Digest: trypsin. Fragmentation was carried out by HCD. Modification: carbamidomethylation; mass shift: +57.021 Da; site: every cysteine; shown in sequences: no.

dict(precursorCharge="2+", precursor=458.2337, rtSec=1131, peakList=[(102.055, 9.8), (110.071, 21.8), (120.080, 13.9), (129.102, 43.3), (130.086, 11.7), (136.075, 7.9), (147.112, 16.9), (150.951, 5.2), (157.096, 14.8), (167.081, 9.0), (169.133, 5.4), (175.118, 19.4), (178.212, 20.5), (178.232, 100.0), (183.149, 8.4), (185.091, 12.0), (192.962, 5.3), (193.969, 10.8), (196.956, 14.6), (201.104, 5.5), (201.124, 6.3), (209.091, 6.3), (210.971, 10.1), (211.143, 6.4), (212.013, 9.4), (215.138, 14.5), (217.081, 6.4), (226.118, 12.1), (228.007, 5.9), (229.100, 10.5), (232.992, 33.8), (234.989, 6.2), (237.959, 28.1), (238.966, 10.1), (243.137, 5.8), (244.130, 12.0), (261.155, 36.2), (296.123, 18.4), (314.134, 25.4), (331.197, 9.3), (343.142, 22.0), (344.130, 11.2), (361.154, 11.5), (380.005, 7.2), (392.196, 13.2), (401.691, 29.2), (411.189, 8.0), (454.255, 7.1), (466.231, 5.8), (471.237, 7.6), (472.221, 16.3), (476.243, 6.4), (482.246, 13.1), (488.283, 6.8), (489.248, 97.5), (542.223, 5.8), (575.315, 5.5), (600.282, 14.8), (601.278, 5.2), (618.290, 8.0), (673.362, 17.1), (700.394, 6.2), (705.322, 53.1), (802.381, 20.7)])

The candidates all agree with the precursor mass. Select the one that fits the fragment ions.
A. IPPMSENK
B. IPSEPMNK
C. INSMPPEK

Answer: B
For the b and y ions, the match counts are 6 for A, 9 for B and 3 for C.

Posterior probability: 99%
Peak labels:
ion	m/z
immonium E	102.055
y1-H2O	129.102
y1-NH3	130.086
y1	147.112
a2	183.149
b2	211.143
y2-NH3	244.130
y2	261.155
internal-PSE-H2O	296.123
internal-PSE	314.134
internal-PMN	343.142
y3	392.196
y7++	401.691
internal-PSEP	411.189
y4-H2O	471.237
y4-NH3	472.221
y4	489.248
internal-PSEPM	542.223
y5-H2O	600.282
y5	618.290
y6	705.322
y7	802.381